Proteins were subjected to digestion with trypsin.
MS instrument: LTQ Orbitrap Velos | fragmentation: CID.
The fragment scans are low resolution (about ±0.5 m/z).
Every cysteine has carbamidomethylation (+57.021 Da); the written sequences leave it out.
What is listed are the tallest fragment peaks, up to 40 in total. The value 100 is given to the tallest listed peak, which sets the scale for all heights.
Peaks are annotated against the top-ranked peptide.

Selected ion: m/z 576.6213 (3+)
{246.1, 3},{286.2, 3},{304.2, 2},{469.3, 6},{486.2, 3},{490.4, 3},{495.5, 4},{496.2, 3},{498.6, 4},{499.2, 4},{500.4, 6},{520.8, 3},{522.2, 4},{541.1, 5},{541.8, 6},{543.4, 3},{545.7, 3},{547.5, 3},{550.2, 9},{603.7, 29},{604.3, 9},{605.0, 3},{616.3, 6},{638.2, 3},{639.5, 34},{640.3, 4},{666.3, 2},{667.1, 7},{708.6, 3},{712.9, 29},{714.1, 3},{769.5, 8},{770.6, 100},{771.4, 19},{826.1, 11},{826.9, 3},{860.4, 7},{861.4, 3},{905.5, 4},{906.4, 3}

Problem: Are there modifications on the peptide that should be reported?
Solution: Affirmative: a heavy SILAC label on K8 and a heavy SILAC label on K15.

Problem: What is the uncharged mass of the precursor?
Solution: The m/z less the proton mass (1.00728), all multiplied by 3, is 1726.842 Da.

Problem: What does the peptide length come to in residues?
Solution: The peptide is 15 residues long.

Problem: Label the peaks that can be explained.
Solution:
y4: 469.3
y5: 616.3
y7: 860.4
y10 2+: 603.7
y11 2+: 639.5
y12 2+: 712.9
y13 2+: 770.6
b3: 304.2
b5: 522.2
b3-H2O: 286.2
y7 isotope: 861.4

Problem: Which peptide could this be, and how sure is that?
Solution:
#1 STDFAPIK[Label:13C(6)15N(2)]EDFGQEK[Label:13C(6)15N(2)] [confident]

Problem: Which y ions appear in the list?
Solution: y4, y5, y7, y10, y11, y12 and y13.

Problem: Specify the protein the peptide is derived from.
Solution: Microtubule-associated protein 1B (MAP1B, P46821), residues 1462 to 1476.